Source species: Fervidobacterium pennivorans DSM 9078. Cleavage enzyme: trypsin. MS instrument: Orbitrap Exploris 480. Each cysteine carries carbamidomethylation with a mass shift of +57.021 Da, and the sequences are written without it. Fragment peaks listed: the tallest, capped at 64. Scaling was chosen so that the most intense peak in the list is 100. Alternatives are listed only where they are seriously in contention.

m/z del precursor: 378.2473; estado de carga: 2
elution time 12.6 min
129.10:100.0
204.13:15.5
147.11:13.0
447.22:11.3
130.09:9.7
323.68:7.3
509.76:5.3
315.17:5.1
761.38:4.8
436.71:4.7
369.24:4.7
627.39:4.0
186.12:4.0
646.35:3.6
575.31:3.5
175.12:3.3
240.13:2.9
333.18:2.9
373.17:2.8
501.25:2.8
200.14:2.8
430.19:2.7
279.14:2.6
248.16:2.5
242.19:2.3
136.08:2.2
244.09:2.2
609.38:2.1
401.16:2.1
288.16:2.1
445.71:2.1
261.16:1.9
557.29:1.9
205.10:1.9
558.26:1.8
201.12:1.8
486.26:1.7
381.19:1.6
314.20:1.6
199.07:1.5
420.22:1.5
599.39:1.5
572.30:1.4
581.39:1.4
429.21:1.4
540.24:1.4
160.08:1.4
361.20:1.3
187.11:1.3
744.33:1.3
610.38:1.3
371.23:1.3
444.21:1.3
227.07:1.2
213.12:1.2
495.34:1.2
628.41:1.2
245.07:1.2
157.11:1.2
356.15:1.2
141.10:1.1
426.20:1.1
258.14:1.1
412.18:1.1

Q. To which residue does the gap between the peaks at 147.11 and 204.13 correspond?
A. The spacing of 57.02 matches glycine (G), whose residue mass is 57.02.

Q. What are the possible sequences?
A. RPIKGGK, probability 99%

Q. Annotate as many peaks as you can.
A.
y1-H2O: 129.10
y2: 204.13
y1: 147.11
y1-NH3: 130.09
precursor-H2O 2+: 369.24
y2-H2O: 186.12
b6: 609.38
y3: 261.16
y6: 599.39
a6: 581.39
y2-NH3: 187.11
b4: 495.34
Probable second peptide in the scan: LKEDAKNEGK (3+, m/z 377.87): b2 242.19, y3 333.18, b3 371.23, y4 447.22, b4 486.26, y5 575.31, y6 646.35, y7 761.38